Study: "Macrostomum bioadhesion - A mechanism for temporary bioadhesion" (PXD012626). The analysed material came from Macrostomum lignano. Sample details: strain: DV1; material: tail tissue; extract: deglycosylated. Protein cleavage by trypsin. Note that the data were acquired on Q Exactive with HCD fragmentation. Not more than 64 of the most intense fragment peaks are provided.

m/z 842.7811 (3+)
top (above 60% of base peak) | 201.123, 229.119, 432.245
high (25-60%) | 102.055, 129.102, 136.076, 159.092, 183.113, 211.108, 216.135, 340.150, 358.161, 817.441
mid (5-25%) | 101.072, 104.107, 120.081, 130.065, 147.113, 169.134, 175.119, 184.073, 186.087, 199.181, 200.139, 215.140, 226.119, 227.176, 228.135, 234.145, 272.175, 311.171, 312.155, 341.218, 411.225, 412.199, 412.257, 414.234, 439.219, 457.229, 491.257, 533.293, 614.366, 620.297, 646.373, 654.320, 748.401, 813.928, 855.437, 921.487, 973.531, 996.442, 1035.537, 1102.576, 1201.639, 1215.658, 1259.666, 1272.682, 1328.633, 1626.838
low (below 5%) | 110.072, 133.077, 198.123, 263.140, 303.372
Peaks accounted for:
y_4 432.25
a_2 201.12
b_2 229.12
y_1-H2O 129.10
b_2-H2O 211.11
b_3 358.16
b_3-H2O 340.15
y_8 817.44
a_1 102.06
y_2-H2O 216.14
y_10 973.53
int NL-CO 200.14
y_11 1102.58
y_5 533.29
int PQ 226.12
y_2 234.15
b_4-H2O 439.22
y_15 1626.84
int NL 228.14
Q immonium 101.07
b_4 457.23
y_4-H2O 414.23
int PQW 412.20
y_6 646.37
y_12 1215.66
b_15++ 855.44
y_1 147.11
y_15++ 813.93
int PQWIE 654.32
int LT 215.14
y_17++ 921.49
int PQ-CO 198.12
Candidate: EVEVLDSKPQWIEGVGNLTPTSK [0.90]
Chemical formula: C112H180N28O38
Theoretical neutral mass: 2525.3013 Da
Matched intensity: 67%
Bond coverage: 14 of 22
Precursor neutral mass: 2525.321 Da